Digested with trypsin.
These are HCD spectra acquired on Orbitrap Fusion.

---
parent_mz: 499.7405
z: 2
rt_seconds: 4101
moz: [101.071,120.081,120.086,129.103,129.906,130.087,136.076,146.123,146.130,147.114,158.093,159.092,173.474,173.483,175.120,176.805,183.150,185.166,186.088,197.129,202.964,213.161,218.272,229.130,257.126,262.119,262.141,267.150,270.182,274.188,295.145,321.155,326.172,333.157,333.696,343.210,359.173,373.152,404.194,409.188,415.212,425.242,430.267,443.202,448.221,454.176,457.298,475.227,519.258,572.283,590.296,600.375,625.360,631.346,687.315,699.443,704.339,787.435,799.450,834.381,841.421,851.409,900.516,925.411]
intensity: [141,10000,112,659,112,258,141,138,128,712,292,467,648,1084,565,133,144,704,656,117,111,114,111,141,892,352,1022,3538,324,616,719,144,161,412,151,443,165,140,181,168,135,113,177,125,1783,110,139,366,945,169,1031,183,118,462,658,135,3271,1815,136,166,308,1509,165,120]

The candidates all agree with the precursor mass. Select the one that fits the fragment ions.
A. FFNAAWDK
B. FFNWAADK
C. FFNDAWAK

Answer: A

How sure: near certain, 99%
Peaks accounted for: y(1) = 147.114 | y(2) = 262.141 | y(3) = 448.221 | y(4) = 519.258 | y(5) = 590.296 | y(6) = 704.339 | y(7) = 851.409 | b(2) = 295.145 | b(3) = 409.188 | y(1)-H2O = 129.103 | y(1)-NH3 = 130.087 | y(5)-H2O = 572.283 | y(6)-NH3 = 687.315 | y(7)-NH3 = 834.381 | a(2) = 267.150 | int(NA-CO) = 158.093 | int(NA) = 186.088 | int(NAA) = 257.126 | int(FN) = 262.119 | int(FNA) = 333.157 | int(AWD) = 373.152 | int(FNAA) = 404.194 | imm F = 120.081 | imm W = 159.092
Likely interfering peptide: VNNKPVFVVASPVK/3 at m/z 499.96, with y(4) = 430.267 | y(6) = 600.375 | y(7) = 699.443 | b(7) = 799.450